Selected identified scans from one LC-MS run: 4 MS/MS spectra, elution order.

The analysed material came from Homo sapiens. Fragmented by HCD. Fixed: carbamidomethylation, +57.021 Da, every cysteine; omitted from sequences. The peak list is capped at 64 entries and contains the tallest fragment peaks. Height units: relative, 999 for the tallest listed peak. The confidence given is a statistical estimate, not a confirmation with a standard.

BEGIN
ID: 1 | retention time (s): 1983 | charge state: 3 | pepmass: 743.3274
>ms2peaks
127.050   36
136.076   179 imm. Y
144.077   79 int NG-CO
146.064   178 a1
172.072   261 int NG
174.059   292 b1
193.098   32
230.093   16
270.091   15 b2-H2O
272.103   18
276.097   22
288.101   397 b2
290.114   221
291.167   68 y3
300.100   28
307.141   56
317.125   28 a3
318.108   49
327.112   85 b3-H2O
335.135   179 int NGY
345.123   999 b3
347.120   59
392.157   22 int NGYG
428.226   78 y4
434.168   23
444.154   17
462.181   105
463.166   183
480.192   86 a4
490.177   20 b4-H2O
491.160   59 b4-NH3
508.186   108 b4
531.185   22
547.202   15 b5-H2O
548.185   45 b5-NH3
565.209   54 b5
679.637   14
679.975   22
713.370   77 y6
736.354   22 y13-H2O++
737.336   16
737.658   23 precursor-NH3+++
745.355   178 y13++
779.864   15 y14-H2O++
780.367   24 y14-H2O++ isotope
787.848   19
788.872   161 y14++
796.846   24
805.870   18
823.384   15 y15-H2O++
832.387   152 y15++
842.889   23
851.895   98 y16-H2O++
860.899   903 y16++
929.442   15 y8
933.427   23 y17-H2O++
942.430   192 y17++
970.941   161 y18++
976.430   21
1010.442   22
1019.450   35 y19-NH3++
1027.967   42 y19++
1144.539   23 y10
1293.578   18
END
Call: [+42.0106]-MNGYGSSPTFSQTDREHGSK, probability 99%

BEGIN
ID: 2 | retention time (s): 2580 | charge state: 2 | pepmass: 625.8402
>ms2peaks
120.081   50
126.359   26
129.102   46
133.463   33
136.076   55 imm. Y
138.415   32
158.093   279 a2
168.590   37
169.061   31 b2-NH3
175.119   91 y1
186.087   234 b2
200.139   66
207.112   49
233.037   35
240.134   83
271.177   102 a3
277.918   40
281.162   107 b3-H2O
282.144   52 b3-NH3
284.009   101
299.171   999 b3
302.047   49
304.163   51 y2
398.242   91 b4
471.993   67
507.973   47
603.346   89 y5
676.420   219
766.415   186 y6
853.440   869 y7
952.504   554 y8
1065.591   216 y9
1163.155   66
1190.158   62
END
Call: NALVSYSLVER, probability 99%

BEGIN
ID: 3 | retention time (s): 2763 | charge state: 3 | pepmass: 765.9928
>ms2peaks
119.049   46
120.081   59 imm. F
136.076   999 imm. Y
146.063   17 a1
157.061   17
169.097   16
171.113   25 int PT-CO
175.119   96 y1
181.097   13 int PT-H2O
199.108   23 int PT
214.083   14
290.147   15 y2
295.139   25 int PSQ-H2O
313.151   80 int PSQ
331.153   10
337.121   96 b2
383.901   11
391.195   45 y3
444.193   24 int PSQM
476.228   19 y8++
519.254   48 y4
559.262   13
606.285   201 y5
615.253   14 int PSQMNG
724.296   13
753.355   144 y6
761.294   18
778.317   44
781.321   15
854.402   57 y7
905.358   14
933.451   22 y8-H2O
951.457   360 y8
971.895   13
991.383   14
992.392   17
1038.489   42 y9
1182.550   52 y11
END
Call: [+42.0106]-MYPSQMNGYGSSPTFSQTDR, probability 99%

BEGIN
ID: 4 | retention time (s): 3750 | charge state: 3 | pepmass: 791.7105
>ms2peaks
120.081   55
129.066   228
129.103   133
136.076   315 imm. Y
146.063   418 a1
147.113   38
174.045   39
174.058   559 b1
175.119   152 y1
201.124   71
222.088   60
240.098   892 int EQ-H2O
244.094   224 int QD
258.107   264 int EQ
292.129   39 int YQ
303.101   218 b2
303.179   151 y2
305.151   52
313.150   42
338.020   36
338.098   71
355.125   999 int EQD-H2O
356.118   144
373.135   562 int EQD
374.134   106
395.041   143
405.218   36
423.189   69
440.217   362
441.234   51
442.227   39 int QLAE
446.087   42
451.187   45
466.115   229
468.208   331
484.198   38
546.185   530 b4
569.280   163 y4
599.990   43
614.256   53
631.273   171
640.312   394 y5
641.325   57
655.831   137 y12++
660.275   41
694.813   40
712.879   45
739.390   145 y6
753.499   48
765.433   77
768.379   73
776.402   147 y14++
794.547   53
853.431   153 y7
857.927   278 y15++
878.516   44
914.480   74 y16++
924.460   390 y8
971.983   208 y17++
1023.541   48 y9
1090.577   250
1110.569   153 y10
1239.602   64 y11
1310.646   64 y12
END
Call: [+42.0106]-MEQDLYQLAESVANVAEHQR, probability 99%